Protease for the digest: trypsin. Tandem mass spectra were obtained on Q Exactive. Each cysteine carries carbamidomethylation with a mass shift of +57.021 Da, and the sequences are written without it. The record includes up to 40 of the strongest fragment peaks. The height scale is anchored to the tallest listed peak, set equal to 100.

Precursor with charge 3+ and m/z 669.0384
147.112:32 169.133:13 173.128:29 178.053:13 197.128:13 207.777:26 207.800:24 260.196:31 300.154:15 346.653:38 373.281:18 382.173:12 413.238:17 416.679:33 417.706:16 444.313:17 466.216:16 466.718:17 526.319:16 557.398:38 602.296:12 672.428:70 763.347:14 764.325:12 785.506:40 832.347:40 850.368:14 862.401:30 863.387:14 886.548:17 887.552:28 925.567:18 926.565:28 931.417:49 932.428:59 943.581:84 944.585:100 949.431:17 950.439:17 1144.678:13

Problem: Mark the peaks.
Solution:
y1 +K 147.112
y2 +L 260.196
y3 +L 373.281
y4 +A 444.313
y5 +I 557.398
y6 +D 672.428
y7 +I 785.506
y8 +T 886.548
y9 +G 943.581
b2 +VP 197.128
b8 862.401
b9 +S 949.431
y9-H2O 925.567
y9-NH3 926.565
b9-H2O 931.417
b9-H2O++ 466.216
b12-NH3++ 602.296
a2 169.133
internal DIA 300.154
internal IDIA 413.238
b9-H2O++ iso1 466.718
y9 iso1 944.585
b9 iso1 950.439

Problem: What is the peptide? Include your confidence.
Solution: {"VPIDHDNASLGTIDIALLK": "99%"}

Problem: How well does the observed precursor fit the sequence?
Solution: The calculated m/z equals 669.0370; accordingly, the error equals +2.1 ppm.